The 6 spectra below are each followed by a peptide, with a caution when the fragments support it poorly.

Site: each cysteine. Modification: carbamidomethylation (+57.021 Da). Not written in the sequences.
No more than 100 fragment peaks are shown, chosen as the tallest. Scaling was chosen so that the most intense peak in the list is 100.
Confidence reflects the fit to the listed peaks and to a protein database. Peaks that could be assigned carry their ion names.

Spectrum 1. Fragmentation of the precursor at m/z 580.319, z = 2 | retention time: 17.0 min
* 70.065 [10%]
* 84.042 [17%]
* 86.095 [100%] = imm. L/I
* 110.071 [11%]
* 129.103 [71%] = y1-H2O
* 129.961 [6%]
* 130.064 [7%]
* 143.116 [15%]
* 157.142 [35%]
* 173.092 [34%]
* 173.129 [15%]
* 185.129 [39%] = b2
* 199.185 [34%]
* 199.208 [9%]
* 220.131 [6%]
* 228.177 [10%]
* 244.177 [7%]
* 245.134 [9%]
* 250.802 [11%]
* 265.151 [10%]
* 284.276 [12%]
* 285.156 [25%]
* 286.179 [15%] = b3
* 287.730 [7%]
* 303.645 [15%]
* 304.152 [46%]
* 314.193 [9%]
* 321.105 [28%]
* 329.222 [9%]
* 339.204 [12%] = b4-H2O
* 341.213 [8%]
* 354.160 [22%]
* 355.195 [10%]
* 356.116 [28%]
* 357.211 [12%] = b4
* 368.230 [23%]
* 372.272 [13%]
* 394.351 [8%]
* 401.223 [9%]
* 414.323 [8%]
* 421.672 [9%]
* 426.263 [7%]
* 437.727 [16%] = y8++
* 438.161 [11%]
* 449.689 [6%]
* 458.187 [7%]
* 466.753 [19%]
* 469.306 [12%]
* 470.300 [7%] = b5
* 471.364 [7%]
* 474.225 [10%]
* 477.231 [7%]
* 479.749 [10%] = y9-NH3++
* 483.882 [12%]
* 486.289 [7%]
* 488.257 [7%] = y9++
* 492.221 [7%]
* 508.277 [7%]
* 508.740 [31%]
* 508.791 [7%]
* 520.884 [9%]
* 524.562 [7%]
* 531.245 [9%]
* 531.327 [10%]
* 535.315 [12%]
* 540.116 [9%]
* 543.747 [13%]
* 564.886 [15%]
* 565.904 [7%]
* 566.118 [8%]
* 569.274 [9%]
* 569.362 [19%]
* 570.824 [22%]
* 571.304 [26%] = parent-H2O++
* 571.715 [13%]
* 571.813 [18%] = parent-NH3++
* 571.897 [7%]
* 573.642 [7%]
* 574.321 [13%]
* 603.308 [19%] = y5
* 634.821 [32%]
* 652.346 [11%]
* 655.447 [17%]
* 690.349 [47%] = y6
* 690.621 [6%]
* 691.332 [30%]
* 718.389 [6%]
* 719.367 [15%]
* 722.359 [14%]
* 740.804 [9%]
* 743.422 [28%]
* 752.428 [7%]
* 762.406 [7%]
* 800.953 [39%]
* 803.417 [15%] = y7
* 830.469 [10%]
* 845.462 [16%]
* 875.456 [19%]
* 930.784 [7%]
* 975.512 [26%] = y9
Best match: LATALSLNNN[Deamidated]K (low, 45%) / LATALSLN[Deamidated]NNK (very low, 30%) / LATALSLNN[Deamidated]NK (very low, 20%)
The peaks do not settle the modification site.
Neutral mass: 1158.623 Da

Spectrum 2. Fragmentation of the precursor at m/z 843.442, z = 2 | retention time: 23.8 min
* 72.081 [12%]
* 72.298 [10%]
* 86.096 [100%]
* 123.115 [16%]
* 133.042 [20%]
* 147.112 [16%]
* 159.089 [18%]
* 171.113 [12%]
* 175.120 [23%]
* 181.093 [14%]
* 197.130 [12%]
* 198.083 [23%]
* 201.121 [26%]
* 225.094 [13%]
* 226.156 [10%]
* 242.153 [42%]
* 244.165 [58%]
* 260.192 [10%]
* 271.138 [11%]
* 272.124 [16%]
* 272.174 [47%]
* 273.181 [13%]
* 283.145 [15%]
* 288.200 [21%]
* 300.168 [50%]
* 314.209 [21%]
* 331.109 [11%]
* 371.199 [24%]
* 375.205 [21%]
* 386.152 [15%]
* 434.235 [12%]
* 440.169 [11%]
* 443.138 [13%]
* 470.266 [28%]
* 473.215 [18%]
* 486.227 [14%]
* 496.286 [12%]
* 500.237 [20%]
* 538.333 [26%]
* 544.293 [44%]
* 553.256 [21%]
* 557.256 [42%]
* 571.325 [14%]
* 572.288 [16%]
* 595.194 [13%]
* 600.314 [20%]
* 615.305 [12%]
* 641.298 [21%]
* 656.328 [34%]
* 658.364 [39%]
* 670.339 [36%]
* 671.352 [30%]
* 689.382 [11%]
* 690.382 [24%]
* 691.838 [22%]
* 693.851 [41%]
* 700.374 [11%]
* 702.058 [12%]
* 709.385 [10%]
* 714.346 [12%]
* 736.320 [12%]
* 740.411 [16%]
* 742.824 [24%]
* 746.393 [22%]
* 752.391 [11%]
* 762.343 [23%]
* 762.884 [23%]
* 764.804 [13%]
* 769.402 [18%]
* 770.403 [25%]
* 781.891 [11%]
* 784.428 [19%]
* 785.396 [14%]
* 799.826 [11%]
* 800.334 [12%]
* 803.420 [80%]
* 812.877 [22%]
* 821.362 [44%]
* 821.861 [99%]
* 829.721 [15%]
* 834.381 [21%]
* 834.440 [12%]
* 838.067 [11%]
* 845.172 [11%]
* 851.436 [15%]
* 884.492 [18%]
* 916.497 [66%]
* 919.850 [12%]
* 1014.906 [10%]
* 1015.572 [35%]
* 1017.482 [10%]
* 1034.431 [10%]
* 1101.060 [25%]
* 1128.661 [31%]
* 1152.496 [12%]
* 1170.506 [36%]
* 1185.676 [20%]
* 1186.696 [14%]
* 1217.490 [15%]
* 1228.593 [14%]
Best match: unassigned
Neutral mass: 1684.869 Da

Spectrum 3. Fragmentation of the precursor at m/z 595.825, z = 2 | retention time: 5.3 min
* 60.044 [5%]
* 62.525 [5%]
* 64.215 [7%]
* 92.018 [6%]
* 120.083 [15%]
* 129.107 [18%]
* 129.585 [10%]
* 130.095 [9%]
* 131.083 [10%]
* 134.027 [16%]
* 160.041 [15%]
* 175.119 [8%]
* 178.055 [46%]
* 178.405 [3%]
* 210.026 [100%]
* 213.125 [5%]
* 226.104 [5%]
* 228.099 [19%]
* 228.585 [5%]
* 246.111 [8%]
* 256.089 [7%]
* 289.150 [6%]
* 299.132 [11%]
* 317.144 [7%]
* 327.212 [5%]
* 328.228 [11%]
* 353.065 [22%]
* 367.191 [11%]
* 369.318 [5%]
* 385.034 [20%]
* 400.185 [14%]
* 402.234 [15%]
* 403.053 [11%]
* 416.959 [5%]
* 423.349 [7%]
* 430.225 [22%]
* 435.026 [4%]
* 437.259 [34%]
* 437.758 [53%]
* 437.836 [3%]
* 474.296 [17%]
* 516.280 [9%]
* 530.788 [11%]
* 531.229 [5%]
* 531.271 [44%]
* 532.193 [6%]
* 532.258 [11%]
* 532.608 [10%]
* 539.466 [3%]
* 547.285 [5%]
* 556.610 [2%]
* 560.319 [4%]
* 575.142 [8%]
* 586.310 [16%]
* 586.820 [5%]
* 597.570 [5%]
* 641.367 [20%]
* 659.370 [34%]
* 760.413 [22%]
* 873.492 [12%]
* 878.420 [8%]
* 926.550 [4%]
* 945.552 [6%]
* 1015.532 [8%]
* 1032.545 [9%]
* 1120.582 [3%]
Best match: unidentified
Neutral mass: 1189.635 Da

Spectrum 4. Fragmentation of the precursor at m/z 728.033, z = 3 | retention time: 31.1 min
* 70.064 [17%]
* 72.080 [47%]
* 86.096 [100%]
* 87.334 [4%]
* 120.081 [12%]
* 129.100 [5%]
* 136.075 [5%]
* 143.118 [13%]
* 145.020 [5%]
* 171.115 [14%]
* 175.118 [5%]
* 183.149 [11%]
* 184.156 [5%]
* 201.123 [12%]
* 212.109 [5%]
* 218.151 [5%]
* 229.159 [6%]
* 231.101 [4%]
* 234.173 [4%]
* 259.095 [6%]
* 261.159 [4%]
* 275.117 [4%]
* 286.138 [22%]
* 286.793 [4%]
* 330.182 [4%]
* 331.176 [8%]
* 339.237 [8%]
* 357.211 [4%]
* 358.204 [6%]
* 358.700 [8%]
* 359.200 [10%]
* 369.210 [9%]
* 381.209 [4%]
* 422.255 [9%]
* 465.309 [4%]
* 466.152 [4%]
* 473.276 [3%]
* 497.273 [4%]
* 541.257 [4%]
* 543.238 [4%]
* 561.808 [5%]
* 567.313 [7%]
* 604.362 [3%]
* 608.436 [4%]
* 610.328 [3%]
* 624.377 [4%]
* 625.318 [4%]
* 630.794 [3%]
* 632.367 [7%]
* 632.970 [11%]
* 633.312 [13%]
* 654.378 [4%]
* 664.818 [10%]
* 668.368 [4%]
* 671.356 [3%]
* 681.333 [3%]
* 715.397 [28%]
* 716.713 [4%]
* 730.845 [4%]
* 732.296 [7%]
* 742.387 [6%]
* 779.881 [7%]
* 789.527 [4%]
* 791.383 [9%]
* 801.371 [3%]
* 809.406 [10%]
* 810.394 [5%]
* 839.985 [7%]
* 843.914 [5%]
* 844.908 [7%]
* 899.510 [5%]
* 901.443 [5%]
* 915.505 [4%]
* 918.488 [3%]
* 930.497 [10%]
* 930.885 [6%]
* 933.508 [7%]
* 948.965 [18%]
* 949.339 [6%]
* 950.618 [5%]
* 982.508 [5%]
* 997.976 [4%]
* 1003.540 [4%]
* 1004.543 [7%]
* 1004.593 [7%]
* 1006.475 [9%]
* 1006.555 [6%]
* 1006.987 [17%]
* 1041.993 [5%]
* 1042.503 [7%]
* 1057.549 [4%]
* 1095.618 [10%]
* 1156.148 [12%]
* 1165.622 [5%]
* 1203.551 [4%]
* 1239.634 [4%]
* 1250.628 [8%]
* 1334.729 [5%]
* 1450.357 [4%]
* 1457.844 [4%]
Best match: no confident match
Neutral mass: 2181.077 Da

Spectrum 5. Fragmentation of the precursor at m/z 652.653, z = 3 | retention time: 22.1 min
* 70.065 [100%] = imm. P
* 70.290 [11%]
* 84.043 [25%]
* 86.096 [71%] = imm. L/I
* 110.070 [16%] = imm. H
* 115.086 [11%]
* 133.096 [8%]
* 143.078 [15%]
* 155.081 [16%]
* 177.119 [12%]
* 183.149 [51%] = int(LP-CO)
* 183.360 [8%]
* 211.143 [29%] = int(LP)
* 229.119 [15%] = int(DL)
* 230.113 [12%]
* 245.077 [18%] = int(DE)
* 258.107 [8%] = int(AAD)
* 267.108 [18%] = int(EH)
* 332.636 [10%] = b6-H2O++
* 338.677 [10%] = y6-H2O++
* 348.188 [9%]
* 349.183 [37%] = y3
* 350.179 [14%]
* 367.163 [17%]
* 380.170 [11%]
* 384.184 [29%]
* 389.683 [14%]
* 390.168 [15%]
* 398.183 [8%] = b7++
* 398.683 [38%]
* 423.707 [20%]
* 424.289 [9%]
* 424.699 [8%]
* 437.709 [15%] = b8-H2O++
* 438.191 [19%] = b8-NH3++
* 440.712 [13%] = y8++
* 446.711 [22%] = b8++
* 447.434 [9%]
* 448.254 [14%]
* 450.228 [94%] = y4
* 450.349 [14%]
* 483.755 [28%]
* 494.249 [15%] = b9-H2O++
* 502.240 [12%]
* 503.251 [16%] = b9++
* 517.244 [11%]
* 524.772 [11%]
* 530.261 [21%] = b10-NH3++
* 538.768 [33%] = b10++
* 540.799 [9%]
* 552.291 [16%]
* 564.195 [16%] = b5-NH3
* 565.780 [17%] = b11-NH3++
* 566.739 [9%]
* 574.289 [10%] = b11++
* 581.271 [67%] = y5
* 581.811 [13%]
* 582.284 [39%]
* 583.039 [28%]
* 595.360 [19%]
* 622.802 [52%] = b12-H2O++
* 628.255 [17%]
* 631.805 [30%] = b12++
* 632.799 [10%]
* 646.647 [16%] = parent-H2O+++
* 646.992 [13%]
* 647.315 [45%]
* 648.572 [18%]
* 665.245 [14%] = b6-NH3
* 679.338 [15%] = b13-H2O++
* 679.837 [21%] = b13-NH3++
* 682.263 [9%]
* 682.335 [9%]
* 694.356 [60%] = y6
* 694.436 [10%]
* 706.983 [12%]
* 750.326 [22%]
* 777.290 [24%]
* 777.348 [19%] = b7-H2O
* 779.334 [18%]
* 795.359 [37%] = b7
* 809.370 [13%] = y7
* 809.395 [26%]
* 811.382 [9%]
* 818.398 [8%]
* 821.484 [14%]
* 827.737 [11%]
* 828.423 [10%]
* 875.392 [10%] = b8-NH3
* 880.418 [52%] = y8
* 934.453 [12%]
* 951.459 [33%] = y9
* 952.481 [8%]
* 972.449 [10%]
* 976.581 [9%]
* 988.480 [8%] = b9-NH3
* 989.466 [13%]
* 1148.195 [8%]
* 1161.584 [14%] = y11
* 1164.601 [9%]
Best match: QADEHTLPIAADLMTSSR (very high, 99%)
Neutral mass: 1954.937 Da
Stretches of unproven order: Q1-L7, S16-R18

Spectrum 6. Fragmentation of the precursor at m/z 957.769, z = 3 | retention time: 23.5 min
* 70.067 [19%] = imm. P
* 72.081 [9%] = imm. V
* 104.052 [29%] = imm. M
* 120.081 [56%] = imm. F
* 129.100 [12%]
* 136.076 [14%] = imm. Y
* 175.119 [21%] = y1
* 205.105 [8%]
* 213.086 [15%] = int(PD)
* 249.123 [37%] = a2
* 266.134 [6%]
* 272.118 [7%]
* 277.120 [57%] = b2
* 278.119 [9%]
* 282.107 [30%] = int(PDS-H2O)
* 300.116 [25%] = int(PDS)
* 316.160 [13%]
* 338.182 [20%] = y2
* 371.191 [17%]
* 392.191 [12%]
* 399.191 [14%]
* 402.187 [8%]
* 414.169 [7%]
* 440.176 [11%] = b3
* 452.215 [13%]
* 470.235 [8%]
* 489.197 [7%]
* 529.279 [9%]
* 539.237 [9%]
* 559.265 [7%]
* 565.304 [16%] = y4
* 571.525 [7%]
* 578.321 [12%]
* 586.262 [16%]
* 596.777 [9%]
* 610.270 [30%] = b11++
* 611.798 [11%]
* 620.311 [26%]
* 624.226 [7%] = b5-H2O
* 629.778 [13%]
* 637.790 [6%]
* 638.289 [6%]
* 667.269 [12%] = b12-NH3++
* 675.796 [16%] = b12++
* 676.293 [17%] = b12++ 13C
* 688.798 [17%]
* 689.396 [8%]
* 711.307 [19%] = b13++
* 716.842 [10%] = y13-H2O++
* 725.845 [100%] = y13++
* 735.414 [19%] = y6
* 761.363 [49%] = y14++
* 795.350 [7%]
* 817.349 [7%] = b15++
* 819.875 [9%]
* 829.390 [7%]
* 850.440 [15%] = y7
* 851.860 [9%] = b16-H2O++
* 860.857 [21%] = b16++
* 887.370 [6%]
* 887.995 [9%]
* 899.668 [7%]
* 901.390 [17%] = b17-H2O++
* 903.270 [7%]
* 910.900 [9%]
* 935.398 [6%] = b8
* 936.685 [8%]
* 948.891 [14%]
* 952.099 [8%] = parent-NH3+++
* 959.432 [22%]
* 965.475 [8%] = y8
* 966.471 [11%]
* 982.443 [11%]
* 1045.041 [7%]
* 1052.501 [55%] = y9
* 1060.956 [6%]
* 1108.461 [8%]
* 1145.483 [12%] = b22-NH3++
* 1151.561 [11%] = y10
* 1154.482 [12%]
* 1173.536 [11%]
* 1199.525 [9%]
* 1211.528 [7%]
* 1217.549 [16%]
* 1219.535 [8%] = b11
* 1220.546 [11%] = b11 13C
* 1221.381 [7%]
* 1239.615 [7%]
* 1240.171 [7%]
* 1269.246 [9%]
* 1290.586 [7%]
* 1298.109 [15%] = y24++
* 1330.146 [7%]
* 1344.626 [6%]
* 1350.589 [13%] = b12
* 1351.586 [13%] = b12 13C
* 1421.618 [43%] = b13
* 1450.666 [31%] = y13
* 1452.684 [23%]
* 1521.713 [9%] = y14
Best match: FEYSN[Deamidated]GHVGNLMAPDSVSDDGLNIYR (high, 90%)
Neutral mass: 2870.285 Da
Stretches of unproven order: F1-E2, S4-V8, G9-L11, P14-D15, G21-L22, N23-I24

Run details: Cleaved with trypsin. The data were collected using CID fragmentation.